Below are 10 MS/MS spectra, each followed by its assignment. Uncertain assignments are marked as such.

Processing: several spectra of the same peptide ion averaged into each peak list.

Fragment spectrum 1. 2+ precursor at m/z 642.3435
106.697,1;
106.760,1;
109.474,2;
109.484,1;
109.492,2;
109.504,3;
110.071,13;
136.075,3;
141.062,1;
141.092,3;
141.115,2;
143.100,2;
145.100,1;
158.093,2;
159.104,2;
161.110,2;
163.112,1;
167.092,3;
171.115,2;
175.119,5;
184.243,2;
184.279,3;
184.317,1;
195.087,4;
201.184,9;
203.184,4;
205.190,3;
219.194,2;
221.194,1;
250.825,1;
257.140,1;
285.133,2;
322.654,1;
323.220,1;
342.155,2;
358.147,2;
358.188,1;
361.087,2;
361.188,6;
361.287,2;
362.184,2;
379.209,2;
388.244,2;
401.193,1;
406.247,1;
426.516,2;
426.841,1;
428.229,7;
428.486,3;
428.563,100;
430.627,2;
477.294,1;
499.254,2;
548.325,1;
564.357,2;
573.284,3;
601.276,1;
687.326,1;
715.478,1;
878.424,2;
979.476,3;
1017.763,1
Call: (+304.21)-TAAYGHFGR
Confidence: high, 99%
Residues whose order the peaks leave open: G5-H6, F7-G8
Peak assignments:
110.071  imm(H)
136.075  imm(Y)
158.093  y1-NH3
175.119  y1
362.184  y3-NH3
379.209  y3
406.247  b1
477.294  b2
548.325  b3
573.284  y5
878.424  y8

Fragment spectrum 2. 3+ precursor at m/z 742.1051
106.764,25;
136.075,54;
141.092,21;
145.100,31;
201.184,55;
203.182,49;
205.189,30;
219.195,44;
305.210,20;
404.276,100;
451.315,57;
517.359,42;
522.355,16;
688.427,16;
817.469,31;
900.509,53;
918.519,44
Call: (+304.21)-VLGNETIAELLTTNK(+304.21)
Confidence: fairly high, 90%
Residues whose order the peaks leave open: G3-N4, I7-N14
Peak assignments:
305.210  tag ion
404.276  b1
451.315  y1
517.359  b2
688.427  b4
817.469  b5
900.509  b6-H2O
918.519  b6

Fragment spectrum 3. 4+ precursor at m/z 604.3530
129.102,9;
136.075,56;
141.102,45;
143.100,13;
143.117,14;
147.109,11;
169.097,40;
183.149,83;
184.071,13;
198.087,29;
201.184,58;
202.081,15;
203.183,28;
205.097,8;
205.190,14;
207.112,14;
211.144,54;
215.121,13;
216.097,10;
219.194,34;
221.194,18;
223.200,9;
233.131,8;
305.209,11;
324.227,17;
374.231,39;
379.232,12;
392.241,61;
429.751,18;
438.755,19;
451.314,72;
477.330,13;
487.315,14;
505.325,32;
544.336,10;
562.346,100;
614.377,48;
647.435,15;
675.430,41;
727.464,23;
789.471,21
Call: (+304.21)-SIGINSFGASAPAPLLYK(+304.21)
Confidence: fairly high, 90%
Protein match: Transketolase-1, chloroplastic (TKL-1, Q8RWV0)
Position in protein: 707-724
Residues whose order the peaks leave open: S6-L15
Peak assignments:
136.075  imm(Y)
141.102  int(AP-CO)
169.097  int(AP)
183.149  int(PL-CO)
184.071  int(NS-H2O)
198.087  int(GAS-H2O)
202.081  int(NS)
205.097  int(FG)
211.144  int(PL)
216.097  int(GAS)
305.209  tag ion
324.227  int(PLL)
379.232  int(PAPL)
392.241  b1
451.314  y1
477.330  a2
487.315  b2-H2O
505.325  b2
544.336  b3-H2O
562.346  b3
614.377  y2
647.435  a4
675.430  b4
727.464  y3
789.471  b5

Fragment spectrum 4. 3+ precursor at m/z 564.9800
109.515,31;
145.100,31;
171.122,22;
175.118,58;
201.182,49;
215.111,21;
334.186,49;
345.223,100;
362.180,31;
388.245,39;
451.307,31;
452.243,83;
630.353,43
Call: (+304.21)-M(+15.99)ISPSNIAVDIGR
Confidence: fairly high, 90%
Protein match: Geranylgeranyl diphosphate reductase, chloroplastic (CHLP, Q9CA67)
Position in protein: 122-134
Residues whose order the peaks leave open: I2-I7, A8-D10, I11-G12
Peak assignments:
175.118  y1
215.111  y2-NH3
345.223  y3
452.243  b1
630.353  y6

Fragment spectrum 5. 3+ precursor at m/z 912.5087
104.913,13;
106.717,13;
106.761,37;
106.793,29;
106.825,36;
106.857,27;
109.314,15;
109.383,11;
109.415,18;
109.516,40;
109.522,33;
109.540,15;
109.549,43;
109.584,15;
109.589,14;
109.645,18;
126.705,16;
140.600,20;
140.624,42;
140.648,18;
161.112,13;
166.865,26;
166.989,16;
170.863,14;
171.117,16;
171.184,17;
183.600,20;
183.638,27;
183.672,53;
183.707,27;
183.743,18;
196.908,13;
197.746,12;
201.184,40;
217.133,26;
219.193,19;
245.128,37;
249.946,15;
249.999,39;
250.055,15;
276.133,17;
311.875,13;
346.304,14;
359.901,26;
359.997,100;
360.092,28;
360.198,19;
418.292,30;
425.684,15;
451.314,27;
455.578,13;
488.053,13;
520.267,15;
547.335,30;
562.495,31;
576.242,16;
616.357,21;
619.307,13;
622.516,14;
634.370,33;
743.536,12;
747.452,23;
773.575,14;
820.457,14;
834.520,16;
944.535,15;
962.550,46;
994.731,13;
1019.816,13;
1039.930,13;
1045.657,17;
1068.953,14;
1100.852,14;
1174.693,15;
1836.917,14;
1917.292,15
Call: (+304.21)-IESLSQLVPFFQFSEVEK(+304.21)
Confidence: fairly high, 90%
Protein match: Eukaryotic translation initiation factor 3 subunit A (TIF3A1, Q9LD55)
Position in protein: 467-484
Residues whose order the peaks leave open: S5-Q6, L7-V8, P9-E17
Peak assignments:
418.292  b1
451.314  y1
547.335  b2
616.357  b3-H2O
634.370  b3
747.452  b4
944.535  b6-H2O
962.550  b6
1174.693  b8

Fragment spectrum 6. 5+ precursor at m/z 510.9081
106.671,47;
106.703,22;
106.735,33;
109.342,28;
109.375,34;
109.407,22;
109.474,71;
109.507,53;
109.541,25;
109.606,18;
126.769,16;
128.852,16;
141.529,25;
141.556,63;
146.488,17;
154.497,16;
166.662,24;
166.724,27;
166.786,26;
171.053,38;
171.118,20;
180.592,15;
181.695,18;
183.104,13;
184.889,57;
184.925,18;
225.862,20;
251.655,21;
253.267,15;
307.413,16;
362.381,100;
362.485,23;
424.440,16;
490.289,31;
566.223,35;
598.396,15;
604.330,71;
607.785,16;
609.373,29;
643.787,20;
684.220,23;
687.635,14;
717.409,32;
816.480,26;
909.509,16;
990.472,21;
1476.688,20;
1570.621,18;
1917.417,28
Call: (+304.21)-ANNLVFLSGVLGLIPETGK(+304.21)
Confidence: fairly high, 90%
Protein match: Reactive Intermediate Deaminase A, chloroplastic (RIDA, Q94JQ4)
Position in protein: 85-103
Residues whose order the peaks leave open: A1-N2, F6-E16, T17-K19
Peak assignments:
490.289  b2
604.330  b3
609.373  y3
717.409  b4
816.480  b5

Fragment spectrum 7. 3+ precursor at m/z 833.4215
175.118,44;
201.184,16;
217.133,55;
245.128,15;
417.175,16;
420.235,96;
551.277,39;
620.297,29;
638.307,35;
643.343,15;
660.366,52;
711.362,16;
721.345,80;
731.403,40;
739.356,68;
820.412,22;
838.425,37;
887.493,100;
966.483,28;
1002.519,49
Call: (+304.21)-DMSTVQNATPFN(+0.98)GVAPSTTVR
Confidence: high, 98%
Protein match: Nitrilase 1 (NIT1, P32961)
Position in protein: 6-26
Residues whose order the peaks leave open: N7-F11, G13-V14, P16-V20
Peak assignments:
175.118  y1
217.133  int(PF-CO)
245.128  int(PF)
417.175  int(PFN(+0.98)G)
420.235  b1
551.277  b2
620.297  b3-H2O
638.307  b3
643.343  y6-NH3
660.366  y6
711.362  a4
721.345  b4-H2O
731.403  y7
739.356  b4
820.412  b5-H2O
838.425  b5
887.493  y9
966.483  b6
1002.519  y10

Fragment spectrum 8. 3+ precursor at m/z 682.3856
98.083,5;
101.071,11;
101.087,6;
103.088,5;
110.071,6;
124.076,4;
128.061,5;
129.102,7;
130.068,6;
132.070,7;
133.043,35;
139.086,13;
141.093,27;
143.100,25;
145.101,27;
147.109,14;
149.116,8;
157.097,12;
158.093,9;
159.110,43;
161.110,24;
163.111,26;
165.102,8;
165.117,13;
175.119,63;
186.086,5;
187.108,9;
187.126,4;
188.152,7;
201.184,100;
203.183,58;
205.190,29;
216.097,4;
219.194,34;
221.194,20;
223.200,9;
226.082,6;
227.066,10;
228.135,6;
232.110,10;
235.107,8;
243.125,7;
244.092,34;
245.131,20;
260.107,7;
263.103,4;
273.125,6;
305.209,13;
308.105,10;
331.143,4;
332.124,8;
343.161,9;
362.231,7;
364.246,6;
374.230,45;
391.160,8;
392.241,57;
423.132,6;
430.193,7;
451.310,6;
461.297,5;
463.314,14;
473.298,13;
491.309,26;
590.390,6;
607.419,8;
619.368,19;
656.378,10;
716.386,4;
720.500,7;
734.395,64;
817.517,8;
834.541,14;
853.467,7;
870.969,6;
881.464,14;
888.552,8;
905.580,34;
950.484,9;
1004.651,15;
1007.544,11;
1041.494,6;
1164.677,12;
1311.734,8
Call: (+304.21)-SVQDFC(+57.02)VANLK(+304.21)R
Confidence: high, 99%
Protein match: Germin-like protein subfamily 3 member 1 (GLP1, P94040)
Position in protein: 18-29
Residues whose order the peaks leave open: none
Peak assignments:
101.071  imm(Q)
133.043  imm(C(cam))
158.093  y1-NH3
175.119  y1
305.209  tag ion
331.143  int(C(+57.02)VA)
343.161  int(VQD)
364.246  a1
391.160  int(QDF)
392.241  b1
423.132  int(DFC(+57.02))
463.314  a2
473.298  b2-H2O
491.309  b2
590.390  y2-NH3
607.419  y2
619.368  b3
656.378  y8 2+
716.386  b4-H2O
720.500  y3
734.395  b4
817.517  y4-NH3
834.541  y4
853.467  a5
881.464  b5
888.552  y5-NH3
905.580  y5
1004.651  y6
1041.494  b6
1164.677  y7
1311.734  y8

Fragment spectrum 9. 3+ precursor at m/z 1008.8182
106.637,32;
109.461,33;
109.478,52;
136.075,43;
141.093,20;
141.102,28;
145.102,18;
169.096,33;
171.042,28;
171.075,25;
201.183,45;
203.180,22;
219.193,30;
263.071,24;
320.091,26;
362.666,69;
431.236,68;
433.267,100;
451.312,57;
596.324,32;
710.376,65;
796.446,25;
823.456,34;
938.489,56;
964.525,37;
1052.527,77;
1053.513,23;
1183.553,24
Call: (+304.21)-QYNLDNMM(+15.99)DGFYIAPAFM(+15.99)DK(+304.21)
Confidence: medium, 75%
Other contenders: (+304.21)-QYNLDNM(+15.99)MDGFYIAPAFM(+15.99)DK(+304.21), very low, 10%; something unlisted, very low, 15%
Protein match: Ribulose bisphosphate carboxylase/oxygenase activase, chloroplastic (RCA, P10896)
Position in protein: 121-140
Peak assignments for the leading candidate:
136.075  imm(Y)
141.102  int(AP-CO)
169.096  int(AP)
263.071  int(M(+15.99)D)
320.091  int(M(+15.99)DG)
433.267  b1
451.312  y1
596.324  b2
710.376  b3
796.446  y4-CH4SO
823.456  b4
938.489  b5
964.525  y6-CH4SO
1052.527  b6
1053.513  b6 M+1
1183.553  b7

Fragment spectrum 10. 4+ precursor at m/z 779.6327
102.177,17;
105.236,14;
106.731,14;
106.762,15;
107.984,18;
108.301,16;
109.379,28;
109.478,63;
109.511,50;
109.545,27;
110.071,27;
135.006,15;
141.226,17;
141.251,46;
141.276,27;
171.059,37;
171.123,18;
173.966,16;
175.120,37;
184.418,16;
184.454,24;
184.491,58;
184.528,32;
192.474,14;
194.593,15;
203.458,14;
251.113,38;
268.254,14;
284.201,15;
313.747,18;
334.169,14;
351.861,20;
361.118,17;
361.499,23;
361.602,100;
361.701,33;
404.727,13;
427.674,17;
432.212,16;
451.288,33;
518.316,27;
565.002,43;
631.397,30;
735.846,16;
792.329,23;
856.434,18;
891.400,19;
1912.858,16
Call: (+304.21)-VNLPNGDMVGHTGDIEATVVAC(+57.02)EAADR
Confidence: fairly high, 90%
Protein match: Probable 2,3-bisphosphoglycerate-independent phosphoglycerate mutase 2 (PGM2, Q9M9K1)
Position in protein: 425-451
Residues whose order the peaks leave open: V1-N2, P4-D14, I15-V19, A21-E23, A24-D26
Peak assignments:
110.071  imm(H)
175.120  y1
432.212  y4
518.316  b2
631.397  b3
792.329  y7
856.434  b14 2+
891.400  y8

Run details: Origin (species): Arabidopsis thaliana. How were the ions fragmented? By HCD.